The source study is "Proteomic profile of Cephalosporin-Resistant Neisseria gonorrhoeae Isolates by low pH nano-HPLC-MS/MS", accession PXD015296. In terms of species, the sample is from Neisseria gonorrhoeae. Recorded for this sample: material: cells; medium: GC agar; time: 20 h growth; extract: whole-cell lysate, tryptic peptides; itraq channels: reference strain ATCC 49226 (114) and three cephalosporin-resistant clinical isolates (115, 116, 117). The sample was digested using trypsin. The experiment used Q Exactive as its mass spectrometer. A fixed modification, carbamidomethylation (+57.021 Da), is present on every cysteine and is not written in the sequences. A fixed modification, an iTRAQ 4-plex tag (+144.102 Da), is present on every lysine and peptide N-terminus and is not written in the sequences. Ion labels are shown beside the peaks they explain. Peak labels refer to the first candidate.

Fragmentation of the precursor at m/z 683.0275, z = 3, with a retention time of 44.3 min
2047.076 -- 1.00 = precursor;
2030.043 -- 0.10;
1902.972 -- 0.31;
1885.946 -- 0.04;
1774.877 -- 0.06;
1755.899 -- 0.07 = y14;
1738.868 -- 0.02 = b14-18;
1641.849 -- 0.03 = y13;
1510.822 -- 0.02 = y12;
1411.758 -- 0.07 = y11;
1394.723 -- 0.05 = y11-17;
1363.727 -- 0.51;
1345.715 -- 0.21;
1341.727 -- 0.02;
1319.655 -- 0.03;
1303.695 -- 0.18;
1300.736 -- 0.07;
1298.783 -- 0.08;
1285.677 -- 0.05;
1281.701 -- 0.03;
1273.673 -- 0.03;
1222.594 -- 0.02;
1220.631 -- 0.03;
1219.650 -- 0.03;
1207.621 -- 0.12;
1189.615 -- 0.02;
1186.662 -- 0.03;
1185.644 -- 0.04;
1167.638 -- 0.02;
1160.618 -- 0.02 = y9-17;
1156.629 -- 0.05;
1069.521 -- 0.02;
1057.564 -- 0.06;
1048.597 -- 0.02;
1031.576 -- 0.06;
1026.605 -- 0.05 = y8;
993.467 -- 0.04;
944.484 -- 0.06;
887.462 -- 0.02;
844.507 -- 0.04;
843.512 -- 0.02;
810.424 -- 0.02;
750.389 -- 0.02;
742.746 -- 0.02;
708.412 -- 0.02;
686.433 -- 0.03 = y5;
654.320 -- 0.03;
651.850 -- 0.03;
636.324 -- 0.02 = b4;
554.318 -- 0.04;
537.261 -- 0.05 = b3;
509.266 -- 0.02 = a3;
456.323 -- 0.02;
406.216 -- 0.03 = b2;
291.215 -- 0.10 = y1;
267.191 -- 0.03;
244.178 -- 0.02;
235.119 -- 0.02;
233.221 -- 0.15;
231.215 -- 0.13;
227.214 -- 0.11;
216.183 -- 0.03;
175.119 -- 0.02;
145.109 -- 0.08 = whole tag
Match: FNMVPHEPSRPVQAK with a sodium ion in place of a proton (+21.982 Da) (unlocalised) - 40%